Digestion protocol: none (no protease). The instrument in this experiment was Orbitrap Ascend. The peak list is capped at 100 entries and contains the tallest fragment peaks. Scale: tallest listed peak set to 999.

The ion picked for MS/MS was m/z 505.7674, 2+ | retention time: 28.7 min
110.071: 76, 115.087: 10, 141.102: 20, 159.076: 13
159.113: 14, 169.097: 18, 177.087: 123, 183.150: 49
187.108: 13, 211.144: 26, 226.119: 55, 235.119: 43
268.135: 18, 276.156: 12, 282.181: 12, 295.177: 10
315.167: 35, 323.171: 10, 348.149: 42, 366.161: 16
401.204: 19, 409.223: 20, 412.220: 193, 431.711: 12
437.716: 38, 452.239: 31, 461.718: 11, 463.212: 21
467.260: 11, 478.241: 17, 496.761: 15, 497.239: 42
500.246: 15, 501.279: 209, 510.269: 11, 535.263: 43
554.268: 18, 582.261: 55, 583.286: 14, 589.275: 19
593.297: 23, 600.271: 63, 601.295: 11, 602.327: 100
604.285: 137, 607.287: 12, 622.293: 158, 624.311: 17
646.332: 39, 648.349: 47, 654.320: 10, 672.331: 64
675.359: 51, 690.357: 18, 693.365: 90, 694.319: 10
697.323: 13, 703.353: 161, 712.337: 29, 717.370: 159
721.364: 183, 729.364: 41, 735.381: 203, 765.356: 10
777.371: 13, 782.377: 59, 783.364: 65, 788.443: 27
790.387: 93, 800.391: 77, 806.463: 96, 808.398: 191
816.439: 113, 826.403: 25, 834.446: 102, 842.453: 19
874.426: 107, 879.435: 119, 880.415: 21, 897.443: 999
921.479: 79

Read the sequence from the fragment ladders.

Precursor record: m/z 505.7674 | charge 2+ | neutral mass 1009.520 Da.

y-ion series, C-terminus onward, starting at 19.018 (water plus a proton):
y2 177.087: +158.069 = a gap, perhaps A + S, or G + T
y3 276.156: +99.069 = V
y5 500.246: +224.090 = a gap, perhaps H + S
y6 601.295: +101.049 = T
y7 672.331: +71.036 = A
y8 800.391: +128.060 = Q
y9 897.443: +97.052 = P
What remains between the final y ion and the whole peptide (MH+)? 113.08 = L/I

b ions: N-terminus first, starting mass one proton (1.007):
b2 211.144: +210.137 = a gap, perhaps L/I + P
b? 648.349: +437.205 = residues not identified by this step
b? 735.381: +87.032 = S
b? 834.446: +99.065 = V
b? 921.479: +87.033 = S
Delta mass, final b ion to full peptide (MH+ minus water): 71.04 = A

Across the two ladders, b 648.349 to the complement of y 500.246: 137.06 = H

Result: IPQATHSVSA, 1009.519 Da (calculated). The mass differences alone cannot distinguish L from I.

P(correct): 99%
Ions assigned:
m/z 897.443: y9
m/z 735.381: b7
m/z 717.370: b7-H2O
m/z 622.293: int(PQATHS)
m/z 177.087: y2
m/z 879.435: y9-H2O
m/z 816.439: b8-H2O
m/z 834.446: b8
m/z 921.479: b9
m/z 800.391: y8
m/z 110.071: imm(H)
m/z 783.364: y8-NH3
m/z 672.331: y7
m/z 782.377: y8-H2O
m/z 226.119: int(PQ)
m/z 183.150: a2
m/z 648.349: b6
m/z 535.263: int(PQATH)
m/z 452.239: b9-H2O²⁺
m/z 211.144: b2
m/z 880.415: y9-NH3
m/z 169.097: int(SV-H2O)
m/z 496.761: precursor-H2O²⁺
m/z 500.246: y5
m/z 583.286: y6-H2O
m/z 159.113: int(SV-CO)
m/z 187.108: int(SV)
m/z 159.076: y2-H2O
m/z 276.156: y3
m/z 601.295: y6
m/z 654.320: y7-H2O
Likely co-fragmented peptide: HPMPHPPQA, charge 2, m/z 506.25; its peaks: b2 235.119, y3 315.167, b3 366.161, y4 412.220, b4 463.212, b5 600.271, y6 646.332, b6 697.323, y7 777.371, y8 874.426